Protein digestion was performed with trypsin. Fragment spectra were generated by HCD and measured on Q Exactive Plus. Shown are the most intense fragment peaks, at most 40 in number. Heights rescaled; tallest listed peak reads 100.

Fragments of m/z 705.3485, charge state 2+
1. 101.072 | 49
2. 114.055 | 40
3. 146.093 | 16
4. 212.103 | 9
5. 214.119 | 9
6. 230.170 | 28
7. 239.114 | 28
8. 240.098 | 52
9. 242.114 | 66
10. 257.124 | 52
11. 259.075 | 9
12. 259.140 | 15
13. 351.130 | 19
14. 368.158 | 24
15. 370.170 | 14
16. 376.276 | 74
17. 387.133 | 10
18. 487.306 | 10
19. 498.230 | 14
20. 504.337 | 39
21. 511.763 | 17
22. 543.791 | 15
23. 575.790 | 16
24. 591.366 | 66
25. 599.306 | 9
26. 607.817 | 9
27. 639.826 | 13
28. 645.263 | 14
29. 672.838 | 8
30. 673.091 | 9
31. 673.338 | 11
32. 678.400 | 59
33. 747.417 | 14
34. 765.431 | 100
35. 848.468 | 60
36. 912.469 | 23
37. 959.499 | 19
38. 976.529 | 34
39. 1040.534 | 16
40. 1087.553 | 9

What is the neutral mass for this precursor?
Neutral mass = 2 × (m/z − 1.00728) = 1408.682 Da.

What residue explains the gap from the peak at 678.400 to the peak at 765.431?
Here the gap is 87.031, a match for serine (S) with its residue mass of 87.032.

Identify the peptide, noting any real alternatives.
{"[Acetyl]-AQQQM[Oxidation]SSSQK[TMT6plex]": "99%"}

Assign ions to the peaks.
765.431: y5; 376.276: y1; 242.114: b2; 591.366: y3; 848.468: y6-64; 678.400: y4; 257.124: int(QQ); 101.072: imm. Q; 114.055: b1; 504.337: y2; 976.529: y7-64; 230.170: whole tag; 912.469: y6; 511.763: y7-18^2+; 1040.534: y7; 575.790: y8-18^2+; 498.230: b4; 747.417: y5-18; 645.263: b5; 370.170: b3; 639.826: y9-18^2+; 487.306: y2-17; 214.119: a2

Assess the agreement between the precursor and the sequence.
Using the theoretical m/z of 705.3482, one obtains an error of +0.4 ppm.

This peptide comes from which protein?
E2 ubiquitin-conjugating enzyme (RCJMB04_34a5, Q5ZHR6), residues 2 to 11 (shared; other genes: 2).